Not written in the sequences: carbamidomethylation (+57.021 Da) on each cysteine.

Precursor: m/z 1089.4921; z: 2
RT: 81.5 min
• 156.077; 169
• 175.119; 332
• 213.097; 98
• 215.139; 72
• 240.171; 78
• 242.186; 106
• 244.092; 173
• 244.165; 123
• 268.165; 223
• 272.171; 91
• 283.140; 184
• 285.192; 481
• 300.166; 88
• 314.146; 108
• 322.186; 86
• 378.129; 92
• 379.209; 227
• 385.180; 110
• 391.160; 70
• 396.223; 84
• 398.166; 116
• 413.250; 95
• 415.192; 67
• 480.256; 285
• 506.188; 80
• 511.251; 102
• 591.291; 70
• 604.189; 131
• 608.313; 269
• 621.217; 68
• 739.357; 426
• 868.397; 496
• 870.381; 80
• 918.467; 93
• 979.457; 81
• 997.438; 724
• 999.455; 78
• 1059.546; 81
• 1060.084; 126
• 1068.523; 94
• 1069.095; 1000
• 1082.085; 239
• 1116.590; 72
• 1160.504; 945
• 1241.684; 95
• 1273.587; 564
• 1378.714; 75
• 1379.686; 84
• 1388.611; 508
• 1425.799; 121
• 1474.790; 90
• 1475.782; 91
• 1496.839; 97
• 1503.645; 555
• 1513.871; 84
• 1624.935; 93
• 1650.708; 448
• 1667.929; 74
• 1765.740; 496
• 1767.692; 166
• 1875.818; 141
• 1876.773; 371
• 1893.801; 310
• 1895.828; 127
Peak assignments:
1160.504,y9
997.438,y8
1273.587,y10
1503.645,y12
1388.611,y11
868.397,y7
1765.740,y14
285.192,b2
1650.708,y13
739.357,y6
1876.773,y15-17
175.119,y1
1893.801,y15
480.256,y4
608.313,y5
379.209,y3
268.165,b2-17
244.092,int. QD
511.251,b4-17
413.250,b3
378.129,int. DFD
272.171,int. K(carb)Q-28
300.166,int. K(carb)Q
322.186,y2
396.223,b3-17
506.188,int. QDFD
391.160,int. QDF
591.291,y5-17
415.192,int. K(carb)QD
Match: IK(carb)QDFDDLYEEMQTGFR
Match probability: 0.85
Other candidates: -
Modified residues: carbamylation on K2
Chemical formula: C95H140N24O33S
Precursor error: -1.8 ppm
Intensity explained: 65%
Protein: H(+)-transporting two-sector ATPase (DPMN_076051, A0A9D3YIE1)
Position in protein: 602-618
Taxon: Dreissena polymorpha
Observed mass: 2176.970 Da
Order not fixed by the main ion series: I1-K2

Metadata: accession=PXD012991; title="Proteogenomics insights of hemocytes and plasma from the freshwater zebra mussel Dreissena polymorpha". Sampled organism(s): Dreissena polymorpha. Proteolysis was carried out with trypsin. Instrument used: Q Exactive.